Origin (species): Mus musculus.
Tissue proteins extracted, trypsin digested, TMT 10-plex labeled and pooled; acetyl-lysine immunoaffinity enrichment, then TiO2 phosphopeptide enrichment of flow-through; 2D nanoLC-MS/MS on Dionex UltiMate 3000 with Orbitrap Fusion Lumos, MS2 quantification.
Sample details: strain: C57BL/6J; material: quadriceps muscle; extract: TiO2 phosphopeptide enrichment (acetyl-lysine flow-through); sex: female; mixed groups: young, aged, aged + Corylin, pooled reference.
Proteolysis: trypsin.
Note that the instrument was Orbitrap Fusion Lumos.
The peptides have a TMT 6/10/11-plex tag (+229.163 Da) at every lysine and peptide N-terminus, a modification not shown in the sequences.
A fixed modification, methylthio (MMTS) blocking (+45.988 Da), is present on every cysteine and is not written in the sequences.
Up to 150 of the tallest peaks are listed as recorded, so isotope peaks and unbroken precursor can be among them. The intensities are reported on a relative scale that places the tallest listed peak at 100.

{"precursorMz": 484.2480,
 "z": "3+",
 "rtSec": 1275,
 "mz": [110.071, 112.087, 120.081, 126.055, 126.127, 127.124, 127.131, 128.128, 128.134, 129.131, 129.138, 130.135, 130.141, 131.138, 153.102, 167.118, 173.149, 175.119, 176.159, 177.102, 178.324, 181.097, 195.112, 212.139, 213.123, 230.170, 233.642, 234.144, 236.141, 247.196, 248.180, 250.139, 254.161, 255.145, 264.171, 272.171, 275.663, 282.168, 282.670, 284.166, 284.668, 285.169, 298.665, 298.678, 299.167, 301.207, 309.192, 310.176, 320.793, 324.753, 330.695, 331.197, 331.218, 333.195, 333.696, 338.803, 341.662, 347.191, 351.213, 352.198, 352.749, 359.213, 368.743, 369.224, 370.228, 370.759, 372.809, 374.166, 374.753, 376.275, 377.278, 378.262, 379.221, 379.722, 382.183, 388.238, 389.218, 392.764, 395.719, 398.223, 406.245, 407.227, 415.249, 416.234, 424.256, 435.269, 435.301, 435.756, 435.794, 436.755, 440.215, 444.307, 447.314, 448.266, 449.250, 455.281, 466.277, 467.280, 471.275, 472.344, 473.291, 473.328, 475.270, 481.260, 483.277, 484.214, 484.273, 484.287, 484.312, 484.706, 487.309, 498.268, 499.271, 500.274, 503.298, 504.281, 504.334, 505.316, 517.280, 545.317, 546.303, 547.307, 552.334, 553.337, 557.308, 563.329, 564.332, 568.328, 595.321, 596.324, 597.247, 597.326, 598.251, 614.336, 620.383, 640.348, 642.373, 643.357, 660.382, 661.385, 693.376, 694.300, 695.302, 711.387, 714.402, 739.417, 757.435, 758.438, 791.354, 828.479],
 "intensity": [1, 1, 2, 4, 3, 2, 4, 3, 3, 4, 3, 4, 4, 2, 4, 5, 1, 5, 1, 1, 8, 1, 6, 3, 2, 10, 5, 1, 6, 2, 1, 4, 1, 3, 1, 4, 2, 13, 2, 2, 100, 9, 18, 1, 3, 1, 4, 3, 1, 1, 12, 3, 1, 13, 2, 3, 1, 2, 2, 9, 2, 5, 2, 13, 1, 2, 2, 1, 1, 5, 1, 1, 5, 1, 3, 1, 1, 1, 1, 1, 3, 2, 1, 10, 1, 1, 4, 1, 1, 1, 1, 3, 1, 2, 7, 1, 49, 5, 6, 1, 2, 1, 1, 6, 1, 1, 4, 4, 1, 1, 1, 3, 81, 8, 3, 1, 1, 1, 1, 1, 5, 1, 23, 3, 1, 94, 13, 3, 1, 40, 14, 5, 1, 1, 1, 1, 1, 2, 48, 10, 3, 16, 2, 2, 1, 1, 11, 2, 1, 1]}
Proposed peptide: EGT(ph)PPPPPPPR
Posterior probability: 0.99
Next best: n/a
Calculated monoisotopic mass: 1449.7220 Da; Error: +0.1 ppm; Share of listed intensity explained: 63%; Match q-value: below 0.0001; Protein match: Nuclear receptor corepressor 2 (Ncor2, Q9WU42); Taxon: Mus musculus; Measured neutral mass: 1449.722 Da
Annotation: y1+ (175.119), y2+ (272.171), y3+ (369.224), y4+ (466.277), y4++ (233.642), y5+ (563.329), y5++ (282.168), y6+ (660.382), y6++ (330.695), y7+ (757.435), y7++ (379.221), b1+ (359.213), b2+ (416.234), b3+ (597.247), b4+ (694.300), b5+ (791.354), y2-H2O+ (254.161), y2-NH3+ (255.145), y3-H2O+ (351.213), y3-NH3+ (352.198), y4-H2O+ (448.266), y4-NH3+ (449.250), y5-NH3+ (546.303), y6-NH3+ (643.357), b2-H2O+ (398.223), b3-H3PO4+ (499.271), b4-H3PO4+ (596.324), b5-H3PO4+ (693.376), a1+ (331.218), a2+ (388.238), PP-CO internal (167.118), PP internal (195.112), PPPP internal (389.218), immonium R-NH3 (112.087), intact tag (230.170), reporter ion (126.127), reporter ion (127.124), reporter ion (127.131), reporter ion (128.128), reporter ion (128.134), reporter ion (129.131), reporter ion (129.138), reporter ion (130.135), reporter ion (130.141), reporter ion (131.138), y4++ M+1 (234.144), y5++ M+1 (282.670), y6++ M+1 (331.197), y3+ M+1 (370.228), y7++ M+1 (379.722), y4+ M+1 (467.280), b3-H3PO4+ M+1 (500.274), y5-NH3+ M+1 (547.307), y5+ M+1 (564.332), b4-H3PO4+ M+1 (597.326), b3+ M+1 (598.251), y6+ M+1 (661.385), b4+ M+1 (695.302), y7+ M+1 (758.438)